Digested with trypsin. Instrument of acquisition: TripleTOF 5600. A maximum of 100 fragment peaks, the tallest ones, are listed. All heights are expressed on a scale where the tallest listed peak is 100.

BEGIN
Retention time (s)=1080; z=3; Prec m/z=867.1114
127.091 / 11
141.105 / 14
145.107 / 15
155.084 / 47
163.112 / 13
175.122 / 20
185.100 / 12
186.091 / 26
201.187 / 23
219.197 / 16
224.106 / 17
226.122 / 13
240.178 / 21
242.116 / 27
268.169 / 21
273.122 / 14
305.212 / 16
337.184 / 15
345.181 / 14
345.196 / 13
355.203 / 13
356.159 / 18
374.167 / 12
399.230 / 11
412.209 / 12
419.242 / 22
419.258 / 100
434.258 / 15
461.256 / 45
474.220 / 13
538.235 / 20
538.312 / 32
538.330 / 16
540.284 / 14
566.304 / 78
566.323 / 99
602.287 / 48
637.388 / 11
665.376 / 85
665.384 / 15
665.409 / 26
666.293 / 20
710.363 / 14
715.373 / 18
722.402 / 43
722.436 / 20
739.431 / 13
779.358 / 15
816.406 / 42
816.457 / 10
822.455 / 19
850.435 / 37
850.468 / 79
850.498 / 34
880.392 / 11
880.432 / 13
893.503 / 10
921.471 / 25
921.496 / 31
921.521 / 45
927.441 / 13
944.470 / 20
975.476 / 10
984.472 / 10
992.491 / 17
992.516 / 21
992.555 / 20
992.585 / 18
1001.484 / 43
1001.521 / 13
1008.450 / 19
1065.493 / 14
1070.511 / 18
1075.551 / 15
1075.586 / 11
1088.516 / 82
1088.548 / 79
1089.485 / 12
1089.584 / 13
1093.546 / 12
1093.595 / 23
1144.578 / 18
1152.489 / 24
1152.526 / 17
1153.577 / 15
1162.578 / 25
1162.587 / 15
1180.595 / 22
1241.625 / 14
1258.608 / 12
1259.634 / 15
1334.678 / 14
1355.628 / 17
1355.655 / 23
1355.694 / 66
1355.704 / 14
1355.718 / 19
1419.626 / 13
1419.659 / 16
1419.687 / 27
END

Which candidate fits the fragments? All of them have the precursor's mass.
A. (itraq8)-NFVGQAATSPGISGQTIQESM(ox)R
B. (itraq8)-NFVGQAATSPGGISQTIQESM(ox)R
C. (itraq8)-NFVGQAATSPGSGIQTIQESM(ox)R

Answer: A ((itraq8)-NFVGQAATSPGISGQTIQESM(ox)R). Totals of matched b and y ions: 17 for A, 15 for B and 15 for C.

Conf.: near certain
What each peak is: {"175.122": "y1+", "305.212": "tag ion", "374.167": "int SGQT", "419.258": "b1+", "538.235": "y4+", "538.330": "a2+", "566.323": "b2+", "602.287": "y5-CH4SO+", "637.388": "a3+", "665.384": "b3+", "666.293": "y5+", "715.373": "y6-CH4SO+", "722.402": "b4+", "779.358": "y6+", "850.468": "b5+", "880.432": "y7+", "921.521": "b6+", "992.555": "b7+", "1065.493": "y9+", "1075.586": "b8-H2O+", "1093.595": "b8+", "1152.526": "y10+", "1334.678": "b11+", "1355.694": "y13-CH4SO+", "1419.687": "y13+"}